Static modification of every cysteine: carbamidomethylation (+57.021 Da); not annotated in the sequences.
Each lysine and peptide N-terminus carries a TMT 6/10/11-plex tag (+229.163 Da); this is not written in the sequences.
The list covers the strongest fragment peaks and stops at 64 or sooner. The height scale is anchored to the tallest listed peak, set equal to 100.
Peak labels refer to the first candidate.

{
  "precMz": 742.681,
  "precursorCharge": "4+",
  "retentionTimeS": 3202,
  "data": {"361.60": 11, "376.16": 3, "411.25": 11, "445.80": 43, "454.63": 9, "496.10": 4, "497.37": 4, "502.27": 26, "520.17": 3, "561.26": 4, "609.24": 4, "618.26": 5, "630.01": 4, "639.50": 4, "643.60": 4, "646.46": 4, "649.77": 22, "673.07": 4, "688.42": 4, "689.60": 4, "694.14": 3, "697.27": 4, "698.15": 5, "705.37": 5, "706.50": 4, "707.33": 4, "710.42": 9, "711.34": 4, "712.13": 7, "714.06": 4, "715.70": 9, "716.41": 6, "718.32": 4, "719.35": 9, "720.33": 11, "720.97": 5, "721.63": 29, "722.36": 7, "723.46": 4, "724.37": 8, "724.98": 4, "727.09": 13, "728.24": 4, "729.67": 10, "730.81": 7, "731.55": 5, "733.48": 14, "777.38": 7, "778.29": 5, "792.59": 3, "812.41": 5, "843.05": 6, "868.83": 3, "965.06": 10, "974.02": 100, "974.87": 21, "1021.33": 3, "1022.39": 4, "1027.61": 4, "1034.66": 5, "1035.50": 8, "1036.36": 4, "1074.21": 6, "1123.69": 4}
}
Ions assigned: y5 = 618.26 | y6 = 731.55 | y14(2+) = 812.41 | y17(2+) = 974.02 | y17(3+) = 649.77 | y19(2+) = 1074.21 | y20(2+) = 1123.69 | b3 = 609.24 | b4 = 722.36 | b4(2+) = 361.60 | b5(2+) = 411.25 | b6(2+) = 454.63 | b11(2+) = 729.67 | y17-H2O(2+) = 965.06 | b6-H2O(2+) = 445.80 | y4-NH3 or b7-H2O(2+) = 502.27 | b4 13C = 723.46
Peptide: EHLLVSIPLLINHLQAESIVVHTY
Confidence in the match: 99%
Modified residues: only the fixed ones
Theoretical neutral mass: 2966.6796 Da
Backbone bonds with an ion: 9 of 23
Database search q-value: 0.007
Protein: Exportin-2 (CSE1L, P55060)
Observed mass: 2966.695 Da
Cleavage: one end was not made by the enzyme
Residues the ladder does not order: E1-L3, P8-L10, N12-S18, V20-Y24

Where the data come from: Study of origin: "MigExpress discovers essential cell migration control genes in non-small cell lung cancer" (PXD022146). Taxonomy: Homo sapiens. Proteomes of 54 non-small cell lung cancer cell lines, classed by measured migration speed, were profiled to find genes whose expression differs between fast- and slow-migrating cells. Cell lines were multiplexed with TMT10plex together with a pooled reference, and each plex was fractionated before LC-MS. Experimental condition: material: cultured cells (cell lysate); medium: RPMI with 10% FBS. The proteins had been digested by trypsin. Spectra from Orbitrap Fusion Lumos, fragmentation method CID. Fragment tolerance: 0.5 m/z.